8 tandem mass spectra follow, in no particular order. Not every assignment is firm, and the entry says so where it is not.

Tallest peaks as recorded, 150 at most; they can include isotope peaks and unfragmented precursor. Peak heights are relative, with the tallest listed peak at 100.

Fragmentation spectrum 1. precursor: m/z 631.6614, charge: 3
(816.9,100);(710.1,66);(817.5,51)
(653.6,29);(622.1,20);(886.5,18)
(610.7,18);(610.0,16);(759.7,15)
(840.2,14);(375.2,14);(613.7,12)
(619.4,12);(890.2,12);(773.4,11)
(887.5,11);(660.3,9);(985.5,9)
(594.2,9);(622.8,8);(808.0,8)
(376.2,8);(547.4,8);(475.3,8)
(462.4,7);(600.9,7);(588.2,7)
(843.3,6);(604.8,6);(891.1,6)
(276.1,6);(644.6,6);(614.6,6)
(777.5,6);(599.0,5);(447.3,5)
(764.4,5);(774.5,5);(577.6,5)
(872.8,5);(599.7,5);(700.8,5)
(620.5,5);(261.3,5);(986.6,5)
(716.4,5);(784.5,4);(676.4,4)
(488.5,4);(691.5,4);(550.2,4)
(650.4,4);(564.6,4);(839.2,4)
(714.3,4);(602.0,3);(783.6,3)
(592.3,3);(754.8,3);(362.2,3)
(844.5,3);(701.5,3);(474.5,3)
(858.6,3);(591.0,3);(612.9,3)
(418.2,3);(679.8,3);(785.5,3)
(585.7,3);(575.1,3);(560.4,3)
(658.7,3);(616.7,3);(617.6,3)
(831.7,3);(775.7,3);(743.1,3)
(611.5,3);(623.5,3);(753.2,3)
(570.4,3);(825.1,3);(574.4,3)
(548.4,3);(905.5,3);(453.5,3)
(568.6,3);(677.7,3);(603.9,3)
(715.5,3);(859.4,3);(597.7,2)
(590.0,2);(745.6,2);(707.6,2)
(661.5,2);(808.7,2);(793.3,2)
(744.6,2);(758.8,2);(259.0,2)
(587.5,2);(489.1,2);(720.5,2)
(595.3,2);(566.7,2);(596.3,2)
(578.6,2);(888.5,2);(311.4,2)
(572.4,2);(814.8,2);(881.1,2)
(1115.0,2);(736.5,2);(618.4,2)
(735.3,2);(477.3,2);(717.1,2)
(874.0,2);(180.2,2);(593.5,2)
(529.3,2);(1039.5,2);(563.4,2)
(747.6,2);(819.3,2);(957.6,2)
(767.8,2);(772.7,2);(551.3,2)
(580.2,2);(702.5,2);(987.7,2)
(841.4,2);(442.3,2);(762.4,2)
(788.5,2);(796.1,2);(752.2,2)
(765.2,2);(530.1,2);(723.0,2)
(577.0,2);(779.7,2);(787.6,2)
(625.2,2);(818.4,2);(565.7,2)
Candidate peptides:
1. LM[Oxidation]DVISPTDKTVDALMK: 99%
Elemental formula: C81H141N19O28S2
Precursor neutral mass: 1891.962 Da
Peak assignments:
b4	475.3
y16³⁺	594.2
y11²⁺	610.0
y12²⁺	653.6
y6	676.4
y13²⁺	710.1
y14²⁺	759.7
y7	777.5
y15²⁺	816.9
y16²⁺	890.2
y8	905.5

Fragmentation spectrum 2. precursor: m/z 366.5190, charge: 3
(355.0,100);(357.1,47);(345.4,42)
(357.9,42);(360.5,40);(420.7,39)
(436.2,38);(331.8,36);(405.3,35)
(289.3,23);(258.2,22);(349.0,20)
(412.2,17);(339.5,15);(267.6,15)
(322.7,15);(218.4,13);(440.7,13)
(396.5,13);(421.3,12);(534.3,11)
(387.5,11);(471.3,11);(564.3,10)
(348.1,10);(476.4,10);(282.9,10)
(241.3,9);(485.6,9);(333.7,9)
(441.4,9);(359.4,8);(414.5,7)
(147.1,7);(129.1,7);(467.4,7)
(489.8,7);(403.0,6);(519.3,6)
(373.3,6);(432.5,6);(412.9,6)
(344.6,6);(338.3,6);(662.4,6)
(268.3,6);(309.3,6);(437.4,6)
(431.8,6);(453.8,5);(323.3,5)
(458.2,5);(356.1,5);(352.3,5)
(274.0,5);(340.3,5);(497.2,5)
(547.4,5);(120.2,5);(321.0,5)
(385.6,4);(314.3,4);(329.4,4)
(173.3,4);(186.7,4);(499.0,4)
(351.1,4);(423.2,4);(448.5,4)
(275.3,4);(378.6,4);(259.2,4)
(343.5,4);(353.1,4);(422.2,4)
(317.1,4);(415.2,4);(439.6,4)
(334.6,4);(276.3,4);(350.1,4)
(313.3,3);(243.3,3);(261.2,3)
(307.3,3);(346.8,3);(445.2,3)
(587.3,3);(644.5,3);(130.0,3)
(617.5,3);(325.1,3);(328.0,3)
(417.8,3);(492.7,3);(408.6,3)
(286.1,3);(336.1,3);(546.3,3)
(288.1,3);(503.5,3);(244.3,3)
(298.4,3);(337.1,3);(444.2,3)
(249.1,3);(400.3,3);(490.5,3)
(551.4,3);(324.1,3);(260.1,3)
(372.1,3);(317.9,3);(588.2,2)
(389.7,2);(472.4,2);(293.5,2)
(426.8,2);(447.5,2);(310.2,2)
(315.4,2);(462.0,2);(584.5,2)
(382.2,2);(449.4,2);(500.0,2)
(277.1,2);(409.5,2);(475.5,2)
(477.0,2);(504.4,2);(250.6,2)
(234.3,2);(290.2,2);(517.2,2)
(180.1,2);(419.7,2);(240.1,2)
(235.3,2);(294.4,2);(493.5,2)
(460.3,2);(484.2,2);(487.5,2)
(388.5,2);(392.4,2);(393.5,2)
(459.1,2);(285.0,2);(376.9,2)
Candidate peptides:
1. EQYIKM[Oxidation]NR: 90%
Elemental formula: C46H76N14O15S
Precursor neutral mass: 1096.535 Da
Peak assignments:
b2	258.2
b4²⁺	267.6
y4²⁺	282.9
y2	289.3
b5²⁺	331.8
y5²⁺	339.5
p-H2O³⁺	360.5
b6²⁺	405.3
y6²⁺	420.7
b3	421.3
b3 M+1	422.2
y3	436.2
b4	534.3
y4	564.3
b5	662.4

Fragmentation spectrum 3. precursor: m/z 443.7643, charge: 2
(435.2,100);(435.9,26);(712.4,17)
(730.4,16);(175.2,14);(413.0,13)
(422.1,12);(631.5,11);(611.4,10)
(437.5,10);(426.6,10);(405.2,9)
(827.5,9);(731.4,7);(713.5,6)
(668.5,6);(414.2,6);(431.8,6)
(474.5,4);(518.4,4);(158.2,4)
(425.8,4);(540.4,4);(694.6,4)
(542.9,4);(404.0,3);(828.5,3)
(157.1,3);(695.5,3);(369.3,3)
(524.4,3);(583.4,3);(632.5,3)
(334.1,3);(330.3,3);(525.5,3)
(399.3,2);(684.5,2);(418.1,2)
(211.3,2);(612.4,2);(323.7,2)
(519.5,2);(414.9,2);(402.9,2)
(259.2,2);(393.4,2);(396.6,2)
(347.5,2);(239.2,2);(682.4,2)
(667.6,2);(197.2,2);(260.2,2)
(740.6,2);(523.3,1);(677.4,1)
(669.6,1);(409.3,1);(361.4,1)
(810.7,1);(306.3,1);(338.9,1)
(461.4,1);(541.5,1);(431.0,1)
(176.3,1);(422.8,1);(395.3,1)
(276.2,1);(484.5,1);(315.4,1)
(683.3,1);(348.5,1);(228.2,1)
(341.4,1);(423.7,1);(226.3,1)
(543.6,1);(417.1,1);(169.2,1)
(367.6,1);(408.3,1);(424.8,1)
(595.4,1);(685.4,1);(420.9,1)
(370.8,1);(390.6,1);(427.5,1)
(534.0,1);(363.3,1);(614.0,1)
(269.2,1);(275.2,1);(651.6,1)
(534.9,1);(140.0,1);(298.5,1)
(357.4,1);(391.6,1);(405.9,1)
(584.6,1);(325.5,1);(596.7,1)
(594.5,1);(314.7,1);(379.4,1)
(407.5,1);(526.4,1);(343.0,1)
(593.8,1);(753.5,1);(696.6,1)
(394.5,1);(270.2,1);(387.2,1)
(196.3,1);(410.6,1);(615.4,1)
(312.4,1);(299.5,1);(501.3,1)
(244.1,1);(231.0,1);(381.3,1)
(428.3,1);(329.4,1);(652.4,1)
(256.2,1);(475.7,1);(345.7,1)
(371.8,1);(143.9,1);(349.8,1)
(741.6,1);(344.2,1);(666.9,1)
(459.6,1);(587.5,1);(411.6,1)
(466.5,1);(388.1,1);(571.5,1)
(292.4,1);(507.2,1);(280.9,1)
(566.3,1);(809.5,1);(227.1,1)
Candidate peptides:
1. RVLGNATR: 99%
Elemental formula: C36H67N15O11
Precursor neutral mass: 885.514 Da
Peak assignments:
y1-H2O	157.1
y1-NH3	158.2
y1	175.2
y3-NH3	330.3
b3	369.3
b4	426.6
b4 M+1	427.5
p-H2O²⁺	435.2
y5	518.4
y5 M+1	519.5
b5	540.4
b5 M+1	541.5
a6	583.4
b6	611.4
b6 M+1	612.4
y6	631.5
y6 M+1	632.5
a7	684.5
b7-H2O	694.6
b7	712.4
y7	730.4
y7 M+1	731.4

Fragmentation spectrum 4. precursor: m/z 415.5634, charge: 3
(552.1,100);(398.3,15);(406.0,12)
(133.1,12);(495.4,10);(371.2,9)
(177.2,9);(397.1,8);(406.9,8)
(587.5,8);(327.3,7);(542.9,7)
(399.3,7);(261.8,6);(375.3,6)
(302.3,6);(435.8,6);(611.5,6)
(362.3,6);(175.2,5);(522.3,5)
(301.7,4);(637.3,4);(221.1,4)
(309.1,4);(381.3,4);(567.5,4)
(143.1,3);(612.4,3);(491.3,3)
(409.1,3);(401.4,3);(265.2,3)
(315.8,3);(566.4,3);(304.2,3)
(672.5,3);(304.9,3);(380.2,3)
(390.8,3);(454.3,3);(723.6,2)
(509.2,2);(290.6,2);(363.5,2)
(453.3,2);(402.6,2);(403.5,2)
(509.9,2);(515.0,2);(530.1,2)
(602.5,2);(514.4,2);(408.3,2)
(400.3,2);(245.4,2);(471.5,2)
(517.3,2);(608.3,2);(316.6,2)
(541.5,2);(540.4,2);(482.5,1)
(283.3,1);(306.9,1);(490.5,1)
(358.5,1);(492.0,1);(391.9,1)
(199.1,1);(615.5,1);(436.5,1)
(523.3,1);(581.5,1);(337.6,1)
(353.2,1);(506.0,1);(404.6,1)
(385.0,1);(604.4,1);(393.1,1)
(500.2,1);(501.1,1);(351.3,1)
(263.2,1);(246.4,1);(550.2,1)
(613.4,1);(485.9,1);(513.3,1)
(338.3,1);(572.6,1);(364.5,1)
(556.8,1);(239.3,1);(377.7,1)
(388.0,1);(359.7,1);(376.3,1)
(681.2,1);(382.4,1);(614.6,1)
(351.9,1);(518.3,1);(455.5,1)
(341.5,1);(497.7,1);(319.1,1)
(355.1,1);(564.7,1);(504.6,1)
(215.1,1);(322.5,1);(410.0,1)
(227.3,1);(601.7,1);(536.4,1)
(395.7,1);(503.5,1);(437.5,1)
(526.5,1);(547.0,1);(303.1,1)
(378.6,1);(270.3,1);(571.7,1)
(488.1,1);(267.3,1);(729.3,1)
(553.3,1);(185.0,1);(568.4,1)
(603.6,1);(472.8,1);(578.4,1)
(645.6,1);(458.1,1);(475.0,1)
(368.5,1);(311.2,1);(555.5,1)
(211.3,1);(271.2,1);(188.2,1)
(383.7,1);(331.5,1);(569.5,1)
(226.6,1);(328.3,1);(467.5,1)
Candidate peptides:
1. TQKHLDLYAR: 80%
Precursor neutral mass: 1243.668 Da
Peak assignments:
y1	175.2
y3	409.1
y3 M+1	410.0
b4	495.4
y4	522.3
y4 M+1	523.3
y5	637.3

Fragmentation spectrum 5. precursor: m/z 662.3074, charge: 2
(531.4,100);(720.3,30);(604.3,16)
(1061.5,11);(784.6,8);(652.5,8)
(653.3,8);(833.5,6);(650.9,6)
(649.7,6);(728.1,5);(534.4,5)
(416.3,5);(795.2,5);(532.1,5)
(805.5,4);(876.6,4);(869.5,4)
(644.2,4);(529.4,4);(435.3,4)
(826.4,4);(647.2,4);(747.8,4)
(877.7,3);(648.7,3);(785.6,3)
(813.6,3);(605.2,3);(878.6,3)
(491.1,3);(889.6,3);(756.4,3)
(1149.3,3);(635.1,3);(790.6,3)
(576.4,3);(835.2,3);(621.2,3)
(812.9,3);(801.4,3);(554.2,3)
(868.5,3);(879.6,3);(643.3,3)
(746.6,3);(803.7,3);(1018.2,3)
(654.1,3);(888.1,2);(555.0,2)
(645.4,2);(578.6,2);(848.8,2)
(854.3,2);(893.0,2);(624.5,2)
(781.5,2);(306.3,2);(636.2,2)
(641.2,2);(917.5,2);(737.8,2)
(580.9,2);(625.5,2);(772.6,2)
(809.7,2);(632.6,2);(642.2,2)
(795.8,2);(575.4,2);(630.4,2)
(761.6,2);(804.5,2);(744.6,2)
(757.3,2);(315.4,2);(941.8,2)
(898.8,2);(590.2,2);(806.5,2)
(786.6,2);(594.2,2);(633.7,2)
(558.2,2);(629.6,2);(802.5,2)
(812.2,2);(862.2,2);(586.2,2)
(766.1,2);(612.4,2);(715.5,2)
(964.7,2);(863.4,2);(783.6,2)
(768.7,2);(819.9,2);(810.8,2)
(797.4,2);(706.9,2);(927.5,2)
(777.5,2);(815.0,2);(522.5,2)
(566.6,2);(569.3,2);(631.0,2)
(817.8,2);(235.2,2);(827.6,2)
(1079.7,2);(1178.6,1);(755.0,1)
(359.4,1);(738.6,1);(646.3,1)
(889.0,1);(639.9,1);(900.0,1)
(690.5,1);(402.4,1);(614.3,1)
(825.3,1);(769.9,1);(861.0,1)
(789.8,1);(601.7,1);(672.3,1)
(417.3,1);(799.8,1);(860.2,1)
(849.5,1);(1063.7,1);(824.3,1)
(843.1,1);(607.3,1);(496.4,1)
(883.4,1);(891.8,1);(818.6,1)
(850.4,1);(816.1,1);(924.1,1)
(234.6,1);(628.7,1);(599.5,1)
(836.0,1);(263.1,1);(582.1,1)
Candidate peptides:
1. DFPMIGEVEMR: 99%
Elemental formula: C57H90N14O18S2
Precursor neutral mass: 1322.600 Da
Peak assignments:
y3	435.3
y9²⁺	531.4
y4	534.4
b5	604.3
b5 M+1	605.2
b6-H2O	643.3
y6	720.3
y7	833.5
y9	1061.5

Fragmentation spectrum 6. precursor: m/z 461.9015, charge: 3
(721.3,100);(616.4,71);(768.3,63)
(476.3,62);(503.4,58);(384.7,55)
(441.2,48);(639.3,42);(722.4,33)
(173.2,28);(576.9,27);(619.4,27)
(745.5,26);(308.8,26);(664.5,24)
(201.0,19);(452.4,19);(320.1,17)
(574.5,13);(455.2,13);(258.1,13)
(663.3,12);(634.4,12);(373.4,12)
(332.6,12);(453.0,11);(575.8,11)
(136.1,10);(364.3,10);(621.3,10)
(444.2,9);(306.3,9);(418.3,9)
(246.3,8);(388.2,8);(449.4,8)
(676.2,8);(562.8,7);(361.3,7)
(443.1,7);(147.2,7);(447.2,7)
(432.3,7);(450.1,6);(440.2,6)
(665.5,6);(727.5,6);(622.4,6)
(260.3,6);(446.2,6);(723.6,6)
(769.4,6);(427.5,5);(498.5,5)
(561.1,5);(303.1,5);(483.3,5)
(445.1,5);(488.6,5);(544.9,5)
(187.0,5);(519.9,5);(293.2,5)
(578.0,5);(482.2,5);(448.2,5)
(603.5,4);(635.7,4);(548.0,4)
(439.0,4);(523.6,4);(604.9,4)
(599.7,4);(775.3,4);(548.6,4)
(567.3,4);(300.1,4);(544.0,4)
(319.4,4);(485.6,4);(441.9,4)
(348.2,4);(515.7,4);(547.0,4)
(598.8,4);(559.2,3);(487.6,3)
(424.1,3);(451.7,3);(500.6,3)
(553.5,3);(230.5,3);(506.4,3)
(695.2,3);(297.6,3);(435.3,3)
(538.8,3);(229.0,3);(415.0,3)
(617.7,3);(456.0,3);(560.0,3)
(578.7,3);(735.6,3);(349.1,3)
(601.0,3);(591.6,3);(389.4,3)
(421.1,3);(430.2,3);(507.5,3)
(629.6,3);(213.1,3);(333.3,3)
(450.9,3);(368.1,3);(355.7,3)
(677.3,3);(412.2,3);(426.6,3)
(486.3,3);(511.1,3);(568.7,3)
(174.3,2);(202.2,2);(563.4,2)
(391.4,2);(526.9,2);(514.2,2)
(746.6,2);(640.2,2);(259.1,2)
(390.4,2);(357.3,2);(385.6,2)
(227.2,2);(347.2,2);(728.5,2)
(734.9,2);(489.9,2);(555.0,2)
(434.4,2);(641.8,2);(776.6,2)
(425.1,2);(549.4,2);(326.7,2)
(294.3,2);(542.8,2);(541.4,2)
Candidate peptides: none found
Precursor neutral mass: 1382.683 Da

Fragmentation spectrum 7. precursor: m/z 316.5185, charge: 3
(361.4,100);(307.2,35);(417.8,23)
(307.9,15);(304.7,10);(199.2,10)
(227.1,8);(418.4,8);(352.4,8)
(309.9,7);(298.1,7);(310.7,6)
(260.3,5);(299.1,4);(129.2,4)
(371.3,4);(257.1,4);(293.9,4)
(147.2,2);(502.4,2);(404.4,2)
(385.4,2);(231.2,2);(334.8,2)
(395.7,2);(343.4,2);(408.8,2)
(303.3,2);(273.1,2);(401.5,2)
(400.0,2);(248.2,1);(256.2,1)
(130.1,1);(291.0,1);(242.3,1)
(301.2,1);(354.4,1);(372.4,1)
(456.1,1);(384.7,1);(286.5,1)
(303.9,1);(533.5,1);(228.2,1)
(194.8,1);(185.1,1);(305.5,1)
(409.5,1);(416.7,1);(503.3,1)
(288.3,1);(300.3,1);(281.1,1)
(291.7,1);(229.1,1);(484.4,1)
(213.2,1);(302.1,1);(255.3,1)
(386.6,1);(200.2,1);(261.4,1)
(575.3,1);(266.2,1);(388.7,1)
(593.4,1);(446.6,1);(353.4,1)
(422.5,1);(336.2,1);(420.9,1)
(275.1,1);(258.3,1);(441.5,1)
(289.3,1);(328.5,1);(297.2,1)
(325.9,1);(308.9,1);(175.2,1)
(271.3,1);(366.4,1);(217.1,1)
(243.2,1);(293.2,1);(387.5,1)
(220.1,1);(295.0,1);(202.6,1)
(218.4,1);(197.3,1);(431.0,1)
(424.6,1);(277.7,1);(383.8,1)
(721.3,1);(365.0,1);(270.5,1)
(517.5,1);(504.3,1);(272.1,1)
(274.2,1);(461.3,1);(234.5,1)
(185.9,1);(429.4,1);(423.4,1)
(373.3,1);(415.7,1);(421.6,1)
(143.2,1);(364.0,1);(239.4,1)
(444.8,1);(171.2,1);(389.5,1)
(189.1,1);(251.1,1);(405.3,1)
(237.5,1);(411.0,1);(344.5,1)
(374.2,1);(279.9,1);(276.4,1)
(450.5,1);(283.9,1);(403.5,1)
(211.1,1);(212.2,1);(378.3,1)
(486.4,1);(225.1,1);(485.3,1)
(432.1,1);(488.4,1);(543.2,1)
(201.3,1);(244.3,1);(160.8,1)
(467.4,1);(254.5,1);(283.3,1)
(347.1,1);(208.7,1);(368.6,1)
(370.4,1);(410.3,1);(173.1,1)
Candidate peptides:
1. EKLMWIK: 35%
2. KSGAGFRPK: 10%
Precursor neutral mass: 946.534 Da
Peak assignments (top candidate):
y1-H2O	129.2
y1	147.2
y2	260.3
b3	371.3
b3 M+1	372.4
b4	502.4
b4 M+1	503.3

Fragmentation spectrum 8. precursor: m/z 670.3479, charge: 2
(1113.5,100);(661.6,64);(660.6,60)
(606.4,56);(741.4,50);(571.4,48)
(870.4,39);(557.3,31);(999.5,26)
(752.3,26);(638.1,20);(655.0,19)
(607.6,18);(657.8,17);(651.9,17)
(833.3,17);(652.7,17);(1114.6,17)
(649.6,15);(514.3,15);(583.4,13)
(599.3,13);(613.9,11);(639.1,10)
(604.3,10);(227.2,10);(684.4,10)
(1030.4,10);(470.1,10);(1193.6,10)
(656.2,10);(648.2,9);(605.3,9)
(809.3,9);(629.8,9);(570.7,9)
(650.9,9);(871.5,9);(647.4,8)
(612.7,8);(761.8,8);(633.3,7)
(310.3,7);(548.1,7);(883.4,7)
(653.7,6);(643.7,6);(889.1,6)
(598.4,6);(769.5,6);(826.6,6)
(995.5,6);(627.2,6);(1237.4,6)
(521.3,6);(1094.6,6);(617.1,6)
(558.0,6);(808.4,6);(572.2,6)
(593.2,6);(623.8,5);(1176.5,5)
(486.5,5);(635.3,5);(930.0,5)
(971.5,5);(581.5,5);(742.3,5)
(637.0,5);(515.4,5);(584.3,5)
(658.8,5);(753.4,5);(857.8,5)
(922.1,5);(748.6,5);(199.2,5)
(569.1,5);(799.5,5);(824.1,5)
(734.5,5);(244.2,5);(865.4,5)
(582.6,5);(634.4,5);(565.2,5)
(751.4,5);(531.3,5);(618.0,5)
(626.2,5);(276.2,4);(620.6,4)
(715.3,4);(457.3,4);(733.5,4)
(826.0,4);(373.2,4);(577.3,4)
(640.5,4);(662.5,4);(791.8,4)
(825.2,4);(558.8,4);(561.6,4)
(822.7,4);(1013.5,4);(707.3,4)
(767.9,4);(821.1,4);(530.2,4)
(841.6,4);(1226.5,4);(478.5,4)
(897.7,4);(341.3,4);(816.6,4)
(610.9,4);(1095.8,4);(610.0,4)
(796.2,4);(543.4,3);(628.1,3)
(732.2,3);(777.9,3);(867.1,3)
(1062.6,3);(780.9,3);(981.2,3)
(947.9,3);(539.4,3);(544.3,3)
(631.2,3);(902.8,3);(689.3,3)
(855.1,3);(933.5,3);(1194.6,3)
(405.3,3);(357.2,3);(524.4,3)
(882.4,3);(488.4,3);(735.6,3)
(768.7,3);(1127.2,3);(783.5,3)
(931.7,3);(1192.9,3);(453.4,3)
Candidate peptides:
1. ENPHKYNPGRK: 50%
Precursor neutral mass: 1338.681 Da
Peak assignments:
b2-NH3	227.2
b2	244.2
b3	341.3
y4	457.3
y5	571.4
y5 M+1	572.2
b5	606.4
b5 M+1	607.6
p-H2O²⁺	661.6
y6	734.5
y6 M+1	735.6
b6-H2O	751.4
b6-NH3	752.3
b6-NH3 M+1	753.4
b6	769.5
b7-H2O	865.4
b7	883.4
y8	999.5
b10	1193.6
b10 M+1	1194.6

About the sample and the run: Proteins were proteolysed with trypsin. Fragments were measured at unit resolution, so match them within 0.5 m/z.